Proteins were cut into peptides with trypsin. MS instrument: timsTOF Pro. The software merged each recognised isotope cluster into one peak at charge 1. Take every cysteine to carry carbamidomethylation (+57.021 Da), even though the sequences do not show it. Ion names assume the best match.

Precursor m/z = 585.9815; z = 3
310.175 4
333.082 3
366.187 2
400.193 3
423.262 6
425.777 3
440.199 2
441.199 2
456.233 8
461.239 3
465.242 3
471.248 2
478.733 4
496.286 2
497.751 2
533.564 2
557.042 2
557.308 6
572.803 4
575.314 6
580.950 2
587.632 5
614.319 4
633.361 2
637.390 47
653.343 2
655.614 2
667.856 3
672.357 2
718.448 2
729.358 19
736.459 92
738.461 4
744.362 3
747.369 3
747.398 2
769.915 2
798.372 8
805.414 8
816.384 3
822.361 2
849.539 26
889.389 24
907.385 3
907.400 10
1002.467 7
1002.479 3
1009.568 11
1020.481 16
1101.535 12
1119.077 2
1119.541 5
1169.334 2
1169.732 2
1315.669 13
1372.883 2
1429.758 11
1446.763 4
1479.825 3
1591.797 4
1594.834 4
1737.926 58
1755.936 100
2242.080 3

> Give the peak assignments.
prec 1755.936, y5 736.459, y4 637.390, y6 849.539, b8-H2O 889.389, b7-H2O 729.358, b9 1020.481, b11-H2O 1315.669, b10-H2O 1101.535, b12-NH3 1429.758, y7 1009.568, b8 907.400, b13++ 805.414, b9-H2O 1002.467, b5-H2O 557.308, y3 423.262, b5 575.314, b10 1119.541, b13-H2O 1591.797, b6-H2O 614.319, b12 1446.763, y2 310.175, b7 747.369, y12 1479.825, y11-NH3++ 667.856

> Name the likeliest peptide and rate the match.
EFKGLGDCLVK(+86.04)IYK
Estimated confidence: 90%

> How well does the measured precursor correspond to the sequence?
The expected m/z is 585.9832, making the error -2.9 ppm.

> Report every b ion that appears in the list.
b5, b7, b8, b9, b10, b12 and b13.